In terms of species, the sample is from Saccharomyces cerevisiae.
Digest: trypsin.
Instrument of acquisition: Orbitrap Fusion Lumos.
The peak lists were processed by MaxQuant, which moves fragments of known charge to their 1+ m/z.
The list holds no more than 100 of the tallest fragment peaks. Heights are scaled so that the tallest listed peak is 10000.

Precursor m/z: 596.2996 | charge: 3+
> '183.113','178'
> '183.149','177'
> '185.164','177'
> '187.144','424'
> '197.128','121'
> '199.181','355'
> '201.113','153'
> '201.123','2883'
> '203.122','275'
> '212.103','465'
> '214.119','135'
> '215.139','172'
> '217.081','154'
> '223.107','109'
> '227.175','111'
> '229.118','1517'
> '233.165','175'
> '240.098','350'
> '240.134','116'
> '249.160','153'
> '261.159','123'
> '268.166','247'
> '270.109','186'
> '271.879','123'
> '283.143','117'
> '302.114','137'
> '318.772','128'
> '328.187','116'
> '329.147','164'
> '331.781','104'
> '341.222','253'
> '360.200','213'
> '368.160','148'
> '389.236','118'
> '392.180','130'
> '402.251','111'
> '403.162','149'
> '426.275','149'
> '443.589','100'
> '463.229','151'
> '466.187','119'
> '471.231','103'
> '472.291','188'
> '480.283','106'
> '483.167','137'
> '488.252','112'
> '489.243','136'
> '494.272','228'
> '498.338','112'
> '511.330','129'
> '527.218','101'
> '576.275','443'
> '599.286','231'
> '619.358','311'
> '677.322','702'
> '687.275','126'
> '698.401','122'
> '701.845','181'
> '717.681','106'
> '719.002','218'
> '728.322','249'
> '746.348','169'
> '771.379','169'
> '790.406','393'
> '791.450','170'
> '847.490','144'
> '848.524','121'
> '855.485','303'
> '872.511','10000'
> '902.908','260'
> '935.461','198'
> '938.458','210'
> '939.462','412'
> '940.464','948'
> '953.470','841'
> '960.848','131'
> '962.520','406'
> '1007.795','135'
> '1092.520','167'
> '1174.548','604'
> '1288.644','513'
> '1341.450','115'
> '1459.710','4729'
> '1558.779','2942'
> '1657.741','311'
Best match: DLVGNWDDPRFPTVR (prob. 99%)
Matched intensity: 61%; Backbone bonds with an ion: 8 of 14; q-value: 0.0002; From protein: Glutamate--tRNA ligase, cytoplasmic (GUS1, P46655); Residues: 450-464; Residues whose order the peaks leave open: D1-L2, W6-D7, P9-R10, P12-R15
Assignments:
  201.123 a2
  229.118 b2
  302.114 int. WD
  328.187 b3
  472.291 y4
  494.272 y8²⁺
  619.358 y5
  698.401 int. PRFPTV
  701.845 y11²⁺
  771.379 y13-NH3²⁺
  855.485 y7-NH3
  872.511 y7
  1288.644 y10
  1459.710 y12
  1558.779 y13